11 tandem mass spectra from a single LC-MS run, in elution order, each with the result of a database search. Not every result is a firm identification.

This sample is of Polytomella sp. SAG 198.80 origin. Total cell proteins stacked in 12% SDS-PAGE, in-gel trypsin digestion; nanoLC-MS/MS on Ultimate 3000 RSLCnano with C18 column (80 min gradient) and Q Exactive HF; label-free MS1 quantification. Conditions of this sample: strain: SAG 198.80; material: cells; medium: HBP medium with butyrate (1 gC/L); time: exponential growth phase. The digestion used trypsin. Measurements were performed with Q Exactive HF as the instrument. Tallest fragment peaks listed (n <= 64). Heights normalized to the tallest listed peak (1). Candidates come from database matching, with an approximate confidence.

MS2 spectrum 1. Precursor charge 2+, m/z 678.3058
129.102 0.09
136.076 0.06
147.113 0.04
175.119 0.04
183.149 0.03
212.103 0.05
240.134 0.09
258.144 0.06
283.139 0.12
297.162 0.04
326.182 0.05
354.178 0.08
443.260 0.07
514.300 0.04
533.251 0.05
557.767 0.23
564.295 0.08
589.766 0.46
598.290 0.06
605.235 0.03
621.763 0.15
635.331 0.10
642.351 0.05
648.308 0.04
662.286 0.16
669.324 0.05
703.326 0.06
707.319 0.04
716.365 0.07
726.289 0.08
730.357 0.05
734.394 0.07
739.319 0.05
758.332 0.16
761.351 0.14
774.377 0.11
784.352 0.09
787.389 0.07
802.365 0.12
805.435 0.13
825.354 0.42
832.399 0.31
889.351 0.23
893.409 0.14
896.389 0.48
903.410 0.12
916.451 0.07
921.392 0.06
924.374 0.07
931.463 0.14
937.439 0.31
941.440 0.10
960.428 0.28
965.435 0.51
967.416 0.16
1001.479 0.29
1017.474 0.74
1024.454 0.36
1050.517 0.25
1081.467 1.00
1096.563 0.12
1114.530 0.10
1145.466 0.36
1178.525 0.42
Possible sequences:
1. LPGGAAYEM[+15.9949]QM[+15.9949]R	90%
Annotation:
129.102 0.09 <none>
136.076 0.06 <imm Y>
147.113 0.04 <none>
175.119 0.04 <y1>
183.149 0.03 <a2>
212.103 0.05 <none>
240.134 0.09 <none>
258.144 0.06 <none>
283.139 0.12 <none>
297.162 0.04 <none>
326.182 0.05 <none>
354.178 0.08 <none>
443.260 0.07 <none>
514.300 0.04 <none>
533.251 0.05 <y4-CH4SO>
557.767 0.23 <none>
564.295 0.08 <none>
589.766 0.46 <y11-CH4SO^2>
598.290 0.06 <none>
605.235 0.03 <none>
621.763 0.15 <y11^2>
635.331 0.10 <none>
642.351 0.05 <none>
648.308 0.04 <none>
662.286 0.16 <y5-CH4SO>
669.324 0.05 <none>
703.326 0.06 <none>
707.319 0.04 <none>
716.365 0.07 <none>
726.289 0.08 <y5>
730.357 0.05 <none>
734.394 0.07 <none>
739.319 0.05 <none>
758.332 0.16 <none>
761.351 0.14 <none>
774.377 0.11 <none>
784.352 0.09 <none>
787.389 0.07 <none>
802.365 0.12 <none>
805.435 0.13 <none>
825.354 0.42 <y6-CH4SO>
832.399 0.31 <none>
889.351 0.23 <y6>
893.409 0.14 <none>
896.389 0.48 <y7-CH4SO>
903.410 0.12 <none>
916.451 0.07 <none>
921.392 0.06 <none>
924.374 0.07 <none>
931.463 0.14 <none>
937.439 0.31 <none>
941.440 0.10 <none>
960.428 0.28 <none>
965.435 0.51 <none>
967.416 0.16 <none>
1001.479 0.29 <none>
1017.474 0.74 <none>
1024.454 0.36 <y9-CH4SO>
1050.517 0.25 <none>
1081.467 1.00 <y10-CH4SO>
1096.563 0.12 <none>
1114.530 0.10 <none>
1145.466 0.36 <y10>
1178.525 0.42 <y11-CH4SO>

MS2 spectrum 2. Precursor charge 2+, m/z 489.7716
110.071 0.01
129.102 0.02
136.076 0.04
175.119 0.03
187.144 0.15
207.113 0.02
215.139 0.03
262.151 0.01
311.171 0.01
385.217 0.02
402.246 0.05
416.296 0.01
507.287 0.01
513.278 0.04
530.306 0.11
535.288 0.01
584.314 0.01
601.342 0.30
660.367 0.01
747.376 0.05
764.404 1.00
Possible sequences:
1. TLYAQGGIR	99%
Annotation:
110.071 0.01 <none>
129.102 0.02 <none>
136.076 0.04 <imm Y>
175.119 0.03 <y1>
187.144 0.15 <a2>
207.113 0.02 <none>
215.139 0.03 <b2>
262.151 0.01 <none>
311.171 0.01 <none>
385.217 0.02 <y4-NH3>
402.246 0.05 <y4>
416.296 0.01 <none>
507.287 0.01 <none>
513.278 0.04 <y5-NH3>
530.306 0.11 <y5>
535.288 0.01 <none>
584.314 0.01 <y6-NH3>
601.342 0.30 <y6>
660.367 0.01 <none>
747.376 0.05 <y7-NH3>
764.404 1.00 <y7>

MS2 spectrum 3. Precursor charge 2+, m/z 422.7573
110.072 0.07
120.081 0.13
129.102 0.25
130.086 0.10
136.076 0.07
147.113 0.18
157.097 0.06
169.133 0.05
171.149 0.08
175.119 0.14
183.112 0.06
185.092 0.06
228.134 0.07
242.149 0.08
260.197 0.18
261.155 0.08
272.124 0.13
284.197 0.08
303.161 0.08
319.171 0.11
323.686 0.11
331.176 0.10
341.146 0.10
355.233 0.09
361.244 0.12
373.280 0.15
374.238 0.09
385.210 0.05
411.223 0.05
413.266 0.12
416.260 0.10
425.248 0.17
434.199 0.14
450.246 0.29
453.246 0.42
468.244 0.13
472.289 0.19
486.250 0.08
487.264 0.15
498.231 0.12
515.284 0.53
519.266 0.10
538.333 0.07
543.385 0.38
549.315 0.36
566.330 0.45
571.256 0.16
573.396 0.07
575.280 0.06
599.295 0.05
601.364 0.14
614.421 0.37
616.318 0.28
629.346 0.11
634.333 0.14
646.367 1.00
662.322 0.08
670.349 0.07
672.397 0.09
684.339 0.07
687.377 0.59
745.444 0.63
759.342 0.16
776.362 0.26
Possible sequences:
1. VGDVITIK	90%
Annotation:
110.072 0.07 <none>
120.081 0.13 <none>
129.102 0.25 <a2>
130.086 0.10 <y1-NH3>
136.076 0.07 <none>
147.113 0.18 <y1>
157.097 0.06 <b2>
169.133 0.05 <none>
171.149 0.08 <none>
175.119 0.14 <none>
183.112 0.06 <none>
185.092 0.06 <none>
228.134 0.07 <none>
242.149 0.08 <none>
260.197 0.18 <y2>
261.155 0.08 <none>
272.124 0.13 <b3>
284.197 0.08 <none>
303.161 0.08 <none>
319.171 0.11 <none>
323.686 0.11 <none>
331.176 0.10 <none>
341.146 0.10 <none>
355.233 0.09 <none>
361.244 0.12 <y3>
373.280 0.15 <none>
374.238 0.09 <none>
385.210 0.05 <none>
411.223 0.05 <none>
413.266 0.12 <none>
416.260 0.10 <none>
425.248 0.17 <none>
434.199 0.14 <none>
450.246 0.29 <none>
453.246 0.42 <none>
468.244 0.13 <none>
472.289 0.19 <none>
486.250 0.08 <none>
487.264 0.15 <none>
498.231 0.12 <none>
515.284 0.53 <none>
519.266 0.10 <none>
538.333 0.07 <none>
543.385 0.38 <none>
549.315 0.36 <none>
566.330 0.45 <none>
571.256 0.16 <none>
573.396 0.07 <y5>
575.280 0.06 <none>
599.295 0.05 <none>
601.364 0.14 <none>
614.421 0.37 <none>
616.318 0.28 <none>
629.346 0.11 <none>
634.333 0.14 <none>
646.367 1.00 <none>
662.322 0.08 <none>
670.349 0.07 <none>
672.397 0.09 <none>
684.339 0.07 <none>
687.377 0.59 <none>
745.444 0.63 <y7>
759.342 0.16 <none>
776.362 0.26 <none>

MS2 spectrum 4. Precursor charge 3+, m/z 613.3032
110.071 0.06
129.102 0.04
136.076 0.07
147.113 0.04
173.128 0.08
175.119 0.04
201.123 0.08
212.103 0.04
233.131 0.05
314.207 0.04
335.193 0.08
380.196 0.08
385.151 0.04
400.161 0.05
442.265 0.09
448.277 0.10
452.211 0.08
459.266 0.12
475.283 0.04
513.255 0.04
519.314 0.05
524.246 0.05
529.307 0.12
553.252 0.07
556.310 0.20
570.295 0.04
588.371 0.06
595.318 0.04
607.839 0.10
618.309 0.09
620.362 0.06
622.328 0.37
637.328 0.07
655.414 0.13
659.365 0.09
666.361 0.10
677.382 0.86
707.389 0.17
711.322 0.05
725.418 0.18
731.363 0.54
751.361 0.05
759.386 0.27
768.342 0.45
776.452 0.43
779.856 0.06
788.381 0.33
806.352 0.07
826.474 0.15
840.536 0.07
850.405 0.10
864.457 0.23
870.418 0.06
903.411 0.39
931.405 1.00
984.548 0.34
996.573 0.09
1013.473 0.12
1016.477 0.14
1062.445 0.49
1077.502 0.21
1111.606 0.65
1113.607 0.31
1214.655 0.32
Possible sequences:
1. GVVHC[+57.0215]TGGYMVGTALTSK	99%
Annotation:
110.071 0.06 <imm H>
129.102 0.04 <a2>
136.076 0.07 <imm Y>
147.113 0.04 <y1>
173.128 0.08 <none>
175.119 0.04 <none>
201.123 0.08 <none>
212.103 0.04 <none>
233.131 0.05 <none>
314.207 0.04 <none>
335.193 0.08 <y3>
380.196 0.08 <none>
385.151 0.04 <none>
400.161 0.05 <none>
442.265 0.09 <none>
448.277 0.10 <y4>
452.211 0.08 <none>
459.266 0.12 <none>
475.283 0.04 <none>
513.255 0.04 <none>
519.314 0.05 <y5>
524.246 0.05 <none>
529.307 0.12 <none>
553.252 0.07 <b5>
556.310 0.20 <none>
570.295 0.04 <none>
588.371 0.06 <none>
595.318 0.04 <none>
607.839 0.10 <none>
618.309 0.09 <none>
620.362 0.06 <y6>
622.328 0.37 <none>
637.328 0.07 <none>
655.414 0.13 <none>
659.365 0.09 <y7-H2O>
666.361 0.10 <none>
677.382 0.86 <y7>
707.389 0.17 <none>
711.322 0.05 <b7>
725.418 0.18 <none>
731.363 0.54 <none>
751.361 0.05 <none>
759.386 0.27 <none>
768.342 0.45 <b8>
776.452 0.43 <y8>
779.856 0.06 <none>
788.381 0.33 <none>
806.352 0.07 <none>
826.474 0.15 <none>
840.536 0.07 <none>
850.405 0.10 <none>
864.457 0.23 <none>
870.418 0.06 <none>
903.411 0.39 <a9>
931.405 1.00 <b9>
984.548 0.34 <none>
996.573 0.09 <none>
1013.473 0.12 <none>
1016.477 0.14 <none>
1062.445 0.49 <b10>
1077.502 0.21 <none>
1111.606 0.65 <none>
1113.607 0.31 <none>
1214.655 0.32 <none>

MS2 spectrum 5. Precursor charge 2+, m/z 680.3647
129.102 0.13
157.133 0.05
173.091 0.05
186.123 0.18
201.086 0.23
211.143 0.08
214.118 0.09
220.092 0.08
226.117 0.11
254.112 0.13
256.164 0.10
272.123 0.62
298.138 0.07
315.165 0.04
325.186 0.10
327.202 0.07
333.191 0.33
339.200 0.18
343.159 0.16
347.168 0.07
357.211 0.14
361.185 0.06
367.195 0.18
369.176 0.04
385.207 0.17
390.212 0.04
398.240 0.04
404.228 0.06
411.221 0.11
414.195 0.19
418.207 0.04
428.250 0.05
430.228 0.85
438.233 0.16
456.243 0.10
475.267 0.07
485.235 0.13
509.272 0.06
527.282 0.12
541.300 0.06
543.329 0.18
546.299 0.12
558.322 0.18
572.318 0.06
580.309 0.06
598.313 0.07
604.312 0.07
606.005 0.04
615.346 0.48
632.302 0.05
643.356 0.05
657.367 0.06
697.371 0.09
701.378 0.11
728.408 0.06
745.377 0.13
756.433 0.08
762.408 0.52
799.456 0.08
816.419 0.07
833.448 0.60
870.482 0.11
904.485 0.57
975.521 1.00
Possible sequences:
1. EAAIAAAFGKPINS	99%
Annotation:
129.102 0.13 <none>
157.133 0.05 <none>
173.091 0.05 <a2>
186.123 0.18 <int GK>
201.086 0.23 <b2>
211.143 0.08 <int PI>
214.118 0.09 <int AAA>
220.092 0.08 <y2>
226.117 0.11 <none>
254.112 0.13 <b3-H2O>
256.164 0.10 <int AAI>
272.123 0.62 <b3>
298.138 0.07 <none>
315.165 0.04 <y3-H2O>
325.186 0.10 <int PIN>
327.202 0.07 <int AAIA>
333.191 0.33 <int FGK>
339.200 0.18 <none>
343.159 0.16 <none>
347.168 0.07 <int AAFG>
357.211 0.14 <a4>
361.185 0.06 <int AAAF>
367.195 0.18 <b4-H2O>
369.176 0.04 <none>
385.207 0.17 <b4>
390.212 0.04 <none>
398.240 0.04 <none>
404.228 0.06 <int AFGK>
411.221 0.11 <none>
414.195 0.19 <none>
418.207 0.04 <none>
428.250 0.05 <a5>
430.228 0.85 <y4>
438.233 0.16 <b5-H2O>
456.243 0.10 <b5>
475.267 0.07 <none>
485.235 0.13 <none>
509.272 0.06 <b6-H2O>
527.282 0.12 <b6>
541.300 0.06 <y5-NH3>
543.329 0.18 <none>
546.299 0.12 <none>
558.322 0.18 <y5>
572.318 0.06 <none>
580.309 0.06 <b7-H2O>
598.313 0.07 <b7>
604.312 0.07 <none>
606.005 0.04 <none>
615.346 0.48 <y6>
632.302 0.05 <none>
643.356 0.05 <none>
657.367 0.06 <none>
697.371 0.09 <none>
701.378 0.11 <none>
728.408 0.06 <none>
745.377 0.13 <b8>
756.433 0.08 <none>
762.408 0.52 <y7>
799.456 0.08 <none>
816.419 0.07 <y8-NH3>
833.448 0.60 <y8>
870.482 0.11 <none>
904.485 0.57 <y9>
975.521 1.00 <y10>

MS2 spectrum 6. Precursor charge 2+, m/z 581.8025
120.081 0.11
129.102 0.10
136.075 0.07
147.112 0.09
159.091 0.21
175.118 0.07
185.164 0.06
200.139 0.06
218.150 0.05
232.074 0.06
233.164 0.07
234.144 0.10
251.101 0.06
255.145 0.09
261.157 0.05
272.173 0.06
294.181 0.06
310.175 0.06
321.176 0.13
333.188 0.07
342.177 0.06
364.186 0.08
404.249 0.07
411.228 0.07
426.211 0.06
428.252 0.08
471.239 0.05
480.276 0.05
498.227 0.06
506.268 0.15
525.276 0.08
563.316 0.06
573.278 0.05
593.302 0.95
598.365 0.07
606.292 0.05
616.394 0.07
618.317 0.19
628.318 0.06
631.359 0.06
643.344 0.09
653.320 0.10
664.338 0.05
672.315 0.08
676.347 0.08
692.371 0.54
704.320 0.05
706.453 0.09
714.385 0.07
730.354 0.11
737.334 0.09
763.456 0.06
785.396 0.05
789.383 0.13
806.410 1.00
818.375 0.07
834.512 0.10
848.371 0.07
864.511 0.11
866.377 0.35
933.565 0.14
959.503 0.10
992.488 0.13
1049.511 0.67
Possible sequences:
1. LGWNVSFSPR	99%
Annotation:
120.081 0.11 <imm F>
129.102 0.10 <none>
136.075 0.07 <none>
147.112 0.09 <none>
159.091 0.21 <imm W>
175.118 0.07 <y1>
185.164 0.06 <none>
200.139 0.06 <none>
218.150 0.05 <none>
232.074 0.06 <none>
233.164 0.07 <none>
234.144 0.10 <none>
251.101 0.06 <none>
255.145 0.09 <y2-NH3>
261.157 0.05 <none>
272.173 0.06 <y2>
294.181 0.06 <none>
310.175 0.06 <none>
321.176 0.13 <none>
333.188 0.07 <none>
342.177 0.06 <y3-NH3>
364.186 0.08 <none>
404.249 0.07 <none>
411.228 0.07 <none>
426.211 0.06 <none>
428.252 0.08 <none>
471.239 0.05 <b4>
480.276 0.05 <none>
498.227 0.06 <none>
506.268 0.15 <y4>
525.276 0.08 <none>
563.316 0.06 <none>
573.278 0.05 <none>
593.302 0.95 <y5>
598.365 0.07 <none>
606.292 0.05 <none>
616.394 0.07 <none>
618.317 0.19 <none>
628.318 0.06 <none>
631.359 0.06 <none>
643.344 0.09 <none>
653.320 0.10 <none>
664.338 0.05 <none>
672.315 0.08 <none>
676.347 0.08 <none>
692.371 0.54 <y6>
704.320 0.05 <none>
706.453 0.09 <none>
714.385 0.07 <none>
730.354 0.11 <none>
737.334 0.09 <none>
763.456 0.06 <none>
785.396 0.05 <none>
789.383 0.13 <y7-NH3>
806.410 1.00 <y7>
818.375 0.07 <none>
834.512 0.10 <none>
848.371 0.07 <none>
864.511 0.11 <none>
866.377 0.35 <none>
933.565 0.14 <none>
959.503 0.10 <none>
992.488 0.13 <y8>
1049.511 0.67 <y9>

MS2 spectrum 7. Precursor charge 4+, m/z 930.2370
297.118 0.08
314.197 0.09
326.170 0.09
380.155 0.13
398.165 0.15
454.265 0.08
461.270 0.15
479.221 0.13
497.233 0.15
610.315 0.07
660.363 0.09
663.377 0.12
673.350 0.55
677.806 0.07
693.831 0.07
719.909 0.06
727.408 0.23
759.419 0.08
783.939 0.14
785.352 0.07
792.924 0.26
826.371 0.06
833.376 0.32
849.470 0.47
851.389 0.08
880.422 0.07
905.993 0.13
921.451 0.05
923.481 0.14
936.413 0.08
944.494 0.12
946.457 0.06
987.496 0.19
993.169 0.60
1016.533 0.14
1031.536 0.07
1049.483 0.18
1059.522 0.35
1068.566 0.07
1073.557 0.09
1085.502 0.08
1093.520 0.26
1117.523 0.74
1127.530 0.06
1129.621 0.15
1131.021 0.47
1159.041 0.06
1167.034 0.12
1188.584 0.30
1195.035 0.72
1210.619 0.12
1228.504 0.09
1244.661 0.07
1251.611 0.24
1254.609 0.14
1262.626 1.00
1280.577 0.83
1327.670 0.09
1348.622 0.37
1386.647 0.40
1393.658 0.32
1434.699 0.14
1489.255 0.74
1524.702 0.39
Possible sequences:
1. EGQTVILPVEKPIKPEGHLQMLYGNLC[+57.0215]PDGSVAK	90%
Annotation:
297.118 0.08 <b3-H2O>
314.197 0.09 <none>
326.170 0.09 <int PVE>
380.155 0.13 <none>
398.165 0.15 <b4-H2O>
454.265 0.08 <int PVEK>
461.270 0.15 <y5>
479.221 0.13 <none>
497.233 0.15 <b5-H2O>
610.315 0.07 <b6-H2O>
660.363 0.09 <none>
663.377 0.12 <none>
673.350 0.55 <y7>
677.806 0.07 <none>
693.831 0.07 <none>
719.909 0.06 <none>
727.408 0.23 <none>
759.419 0.08 <none>
783.939 0.14 <none>
785.352 0.07 <none>
792.924 0.26 <none>
826.371 0.06 <none>
833.376 0.32 <y8>
849.470 0.47 <none>
851.389 0.08 <none>
880.422 0.07 <none>
905.993 0.13 <none>
921.451 0.05 <none>
923.481 0.14 <none>
936.413 0.08 <none>
944.494 0.12 <none>
946.457 0.06 <y9>
987.496 0.19 <none>
993.169 0.60 <y27^3>
1016.533 0.14 <none>
1031.536 0.07 <none>
1049.483 0.18 <none>
1059.522 0.35 <none>
1068.566 0.07 <y29^3>
1073.557 0.09 <none>
1085.502 0.08 <none>
1093.520 0.26 <y20^2>
1117.523 0.74 <y11>
1127.530 0.06 <none>
1129.621 0.15 <none>
1131.021 0.47 <none>
1159.041 0.06 <none>
1167.034 0.12 <none>
1188.584 0.30 <none>
1195.035 0.72 <none>
1210.619 0.12 <none>
1228.504 0.09 <none>
1244.661 0.07 <none>
1251.611 0.24 <none>
1254.609 0.14 <none>
1262.626 1.00 <y23^2>
1280.577 0.83 <y12>
1327.670 0.09 <none>
1348.622 0.37 <none>
1386.647 0.40 <none>
1393.658 0.32 <y13>
1434.699 0.14 <none>
1489.255 0.74 <y27^2>
1524.702 0.39 <y14>

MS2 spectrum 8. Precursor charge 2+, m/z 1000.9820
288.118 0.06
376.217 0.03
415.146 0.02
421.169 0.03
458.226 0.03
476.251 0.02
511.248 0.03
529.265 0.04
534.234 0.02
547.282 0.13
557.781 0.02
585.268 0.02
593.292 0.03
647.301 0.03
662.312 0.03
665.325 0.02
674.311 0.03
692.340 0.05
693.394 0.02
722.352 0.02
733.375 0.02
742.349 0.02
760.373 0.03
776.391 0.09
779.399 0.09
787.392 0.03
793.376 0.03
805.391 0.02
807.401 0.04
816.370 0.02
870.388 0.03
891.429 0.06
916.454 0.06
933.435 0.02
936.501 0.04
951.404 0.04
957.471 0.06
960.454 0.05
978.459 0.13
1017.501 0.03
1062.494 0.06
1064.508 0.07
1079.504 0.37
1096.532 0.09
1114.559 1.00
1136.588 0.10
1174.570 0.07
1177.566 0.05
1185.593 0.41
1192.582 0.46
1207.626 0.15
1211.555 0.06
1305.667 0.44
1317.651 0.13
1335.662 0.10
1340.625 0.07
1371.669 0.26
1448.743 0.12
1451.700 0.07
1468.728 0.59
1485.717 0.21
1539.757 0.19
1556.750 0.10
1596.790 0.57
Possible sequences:
1. MLEAANWAPTHGLSEAFR	90%
Annotation:
288.118 0.06 <int SEA>
376.217 0.03 <none>
415.146 0.02 <none>
421.169 0.03 <none>
458.226 0.03 <none>
476.251 0.02 <none>
511.248 0.03 <none>
529.265 0.04 <none>
534.234 0.02 <none>
547.282 0.13 <none>
557.781 0.02 <y10^2>
585.268 0.02 <none>
593.292 0.03 <y11^2>
647.301 0.03 <none>
662.312 0.03 <none>
665.325 0.02 <none>
674.311 0.03 <none>
692.340 0.05 <none>
693.394 0.02 <none>
722.352 0.02 <none>
733.375 0.02 <none>
742.349 0.02 <none>
760.373 0.03 <none>
776.391 0.09 <none>
779.399 0.09 <y7>
787.392 0.03 <none>
793.376 0.03 <none>
805.391 0.02 <y15-H2O^2>
807.401 0.04 <none>
816.370 0.02 <b7>
870.388 0.03 <none>
891.429 0.06 <none>
916.454 0.06 <y8>
933.435 0.02 <none>
936.501 0.04 <none>
951.404 0.04 <none>
957.471 0.06 <none>
960.454 0.05 <none>
978.459 0.13 <none>
1017.501 0.03 <y9>
1062.494 0.06 <none>
1064.508 0.07 <none>
1079.504 0.37 <none>
1096.532 0.09 <none>
1114.559 1.00 <y10>
1136.588 0.10 <none>
1174.570 0.07 <none>
1177.566 0.05 <none>
1185.593 0.41 <y11>
1192.582 0.46 <none>
1207.626 0.15 <none>
1211.555 0.06 <none>
1305.667 0.44 <none>
1317.651 0.13 <none>
1335.662 0.10 <none>
1340.625 0.07 <none>
1371.669 0.26 <y12>
1448.743 0.12 <none>
1451.700 0.07 <none>
1468.728 0.59 <none>
1485.717 0.21 <y13>
1539.757 0.19 <none>
1556.750 0.10 <y14>
1596.790 0.57 <none>

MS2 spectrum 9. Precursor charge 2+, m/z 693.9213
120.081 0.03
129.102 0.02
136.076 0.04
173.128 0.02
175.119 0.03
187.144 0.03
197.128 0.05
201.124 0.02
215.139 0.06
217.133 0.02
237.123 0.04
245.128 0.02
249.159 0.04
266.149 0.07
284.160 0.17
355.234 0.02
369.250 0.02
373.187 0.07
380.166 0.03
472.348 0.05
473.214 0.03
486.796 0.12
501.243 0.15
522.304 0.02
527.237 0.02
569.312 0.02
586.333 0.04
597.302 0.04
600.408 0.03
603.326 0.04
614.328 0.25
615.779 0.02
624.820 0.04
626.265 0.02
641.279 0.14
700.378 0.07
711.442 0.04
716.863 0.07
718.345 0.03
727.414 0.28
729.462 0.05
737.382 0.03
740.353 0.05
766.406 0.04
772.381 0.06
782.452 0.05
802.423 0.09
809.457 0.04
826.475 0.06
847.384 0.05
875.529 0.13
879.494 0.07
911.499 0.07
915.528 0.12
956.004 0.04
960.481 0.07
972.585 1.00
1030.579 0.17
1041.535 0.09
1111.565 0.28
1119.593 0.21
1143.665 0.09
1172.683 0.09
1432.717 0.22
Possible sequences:
1. LTSLPFQQLLVK	90%
Annotation:
120.081 0.03 <imm F>
129.102 0.02 <y1-H2O>
136.076 0.04 <none>
173.128 0.02 <none>
175.119 0.03 <none>
187.144 0.03 <a2>
197.128 0.05 <b2-H2O>
201.124 0.02 <none>
215.139 0.06 <b2>
217.133 0.02 <none>
237.123 0.04 <none>
245.128 0.02 <none>
249.159 0.04 <none>
266.149 0.07 <none>
284.160 0.17 <b3-H2O>
355.234 0.02 <int QLL>
369.250 0.02 <none>
373.187 0.07 <int PFQ>
380.166 0.03 <none>
472.348 0.05 <y4>
473.214 0.03 <none>
486.796 0.12 <y8^2>
501.243 0.15 <int PFQQ>
522.304 0.02 <none>
527.237 0.02 <none>
569.312 0.02 <none>
586.333 0.04 <none>
597.302 0.04 <none>
600.408 0.03 <y5>
603.326 0.04 <none>
614.328 0.25 <int PFQQL>
615.779 0.02 <none>
624.820 0.04 <none>
626.265 0.02 <none>
641.279 0.14 <none>
700.378 0.07 <none>
711.442 0.04 <y6-NH3>
716.863 0.07 <none>
718.345 0.03 <none>
727.414 0.28 <int PFQQLL>
729.462 0.05 <none>
737.382 0.03 <none>
740.353 0.05 <none>
766.406 0.04 <none>
772.381 0.06 <none>
782.452 0.05 <none>
802.423 0.09 <none>
809.457 0.04 <none>
826.475 0.06 <none>
847.384 0.05 <none>
875.529 0.13 <y7>
879.494 0.07 <none>
911.499 0.07 <none>
915.528 0.12 <none>
956.004 0.04 <none>
960.481 0.07 <none>
972.585 1.00 <y8>
1030.579 0.17 <none>
1041.535 0.09 <none>
1111.565 0.28 <none>
1119.593 0.21 <none>
1143.665 0.09 <none>
1172.683 0.09 <none>
1432.717 0.22 <none>

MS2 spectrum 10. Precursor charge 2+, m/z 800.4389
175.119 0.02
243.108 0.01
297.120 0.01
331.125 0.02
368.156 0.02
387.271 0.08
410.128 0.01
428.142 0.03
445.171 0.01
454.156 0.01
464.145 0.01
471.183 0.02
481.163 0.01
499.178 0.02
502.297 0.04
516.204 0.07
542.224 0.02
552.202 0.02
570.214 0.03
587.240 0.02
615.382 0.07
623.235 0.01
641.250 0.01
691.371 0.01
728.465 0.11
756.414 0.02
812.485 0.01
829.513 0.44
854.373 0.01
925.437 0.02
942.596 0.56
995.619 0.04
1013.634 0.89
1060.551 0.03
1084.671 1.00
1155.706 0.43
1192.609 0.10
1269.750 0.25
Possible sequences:
1. SDQNAAALTILDVIR	99%
Annotation:
175.119 0.02 <y1>
243.108 0.01 <int QN>
297.120 0.01 <none>
331.125 0.02 <b3>
368.156 0.02 <none>
387.271 0.08 <y3>
410.128 0.01 <none>
428.142 0.03 <b4-NH3>
445.171 0.01 <b4>
454.156 0.01 <none>
464.145 0.01 <none>
471.183 0.02 <none>
481.163 0.01 <none>
499.178 0.02 <b5-NH3>
502.297 0.04 <y4>
516.204 0.07 <b5>
542.224 0.02 <none>
552.202 0.02 <none>
570.214 0.03 <b6-NH3>
587.240 0.02 <b6>
615.382 0.07 <y5>
623.235 0.01 <none>
641.250 0.01 <b7-NH3>
691.371 0.01 <none>
728.465 0.11 <y6>
756.414 0.02 <none>
812.485 0.01 <y7-NH3>
829.513 0.44 <y7>
854.373 0.01 <none>
925.437 0.02 <none>
942.596 0.56 <y8>
995.619 0.04 <y9-H2O>
1013.634 0.89 <y9>
1060.551 0.03 <none>
1084.671 1.00 <y10>
1155.706 0.43 <y11>
1192.609 0.10 <none>
1269.750 0.25 <y12>

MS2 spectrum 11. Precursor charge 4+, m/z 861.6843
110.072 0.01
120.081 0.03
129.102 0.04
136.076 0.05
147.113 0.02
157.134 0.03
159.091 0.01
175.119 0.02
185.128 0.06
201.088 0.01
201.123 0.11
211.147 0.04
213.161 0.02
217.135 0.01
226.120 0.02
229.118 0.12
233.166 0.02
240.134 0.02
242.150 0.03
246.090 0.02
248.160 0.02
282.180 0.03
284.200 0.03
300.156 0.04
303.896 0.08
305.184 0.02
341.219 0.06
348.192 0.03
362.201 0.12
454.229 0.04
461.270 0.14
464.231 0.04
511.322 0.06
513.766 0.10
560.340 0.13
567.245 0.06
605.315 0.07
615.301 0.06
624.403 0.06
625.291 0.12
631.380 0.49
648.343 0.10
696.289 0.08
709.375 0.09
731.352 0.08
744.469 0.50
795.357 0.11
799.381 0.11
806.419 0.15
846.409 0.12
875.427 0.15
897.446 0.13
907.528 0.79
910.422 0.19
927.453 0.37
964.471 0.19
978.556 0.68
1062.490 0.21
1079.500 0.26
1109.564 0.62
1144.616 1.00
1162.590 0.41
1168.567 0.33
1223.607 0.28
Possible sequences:
1. VEAM[+15.9949]SIIHPNPWNKDEMLVNMAYLAVVGGTK	80%
2. VEAMSIIHPNPWNKDEM[+15.9949]LVNMAYLAVVGGTK	5%
Annotation (best match):
110.072 0.01 <imm H>
120.081 0.03 <none>
129.102 0.04 <y1-H2O>
136.076 0.05 <imm Y>
147.113 0.02 <y1>
157.134 0.03 <none>
159.091 0.01 <imm W>
175.119 0.02 <none>
185.128 0.06 <none>
201.088 0.01 <none>
201.123 0.11 <a2>
211.147 0.04 <none>
213.161 0.02 <none>
217.135 0.01 <none>
226.120 0.02 <none>
229.118 0.12 <b2>
233.166 0.02 <none>
240.134 0.02 <none>
242.150 0.03 <none>
246.090 0.02 <none>
248.160 0.02 <y2>
282.180 0.03 <none>
284.200 0.03 <none>
300.156 0.04 <b3>
303.896 0.08 <none>
305.184 0.02 <y3>
341.219 0.06 <none>
348.192 0.03 <int AYL>
362.201 0.12 <y4>
454.229 0.04 <none>
461.270 0.14 <y5>
464.231 0.04 <none>
511.322 0.06 <none>
513.766 0.10 <none>
560.340 0.13 <y6>
567.245 0.06 <none>
605.315 0.07 <none>
615.301 0.06 <none>
624.403 0.06 <none>
625.291 0.12 <none>
631.380 0.49 <y7>
648.343 0.10 <none>
696.289 0.08 <none>
709.375 0.09 <none>
731.352 0.08 <none>
744.469 0.50 <y8>
795.357 0.11 <none>
799.381 0.11 <none>
806.419 0.15 <none>
846.409 0.12 <b22^3>
875.427 0.15 <none>
897.446 0.13 <b8>
907.528 0.79 <y9>
910.422 0.19 <none>
927.453 0.37 <none>
964.471 0.19 <none>
978.556 0.68 <y10>
1062.490 0.21 <none>
1079.500 0.26 <none>
1109.564 0.62 <none>
1144.616 1.00 <none>
1162.590 0.41 <none>
1168.567 0.33 <none>
1223.607 0.28 <none>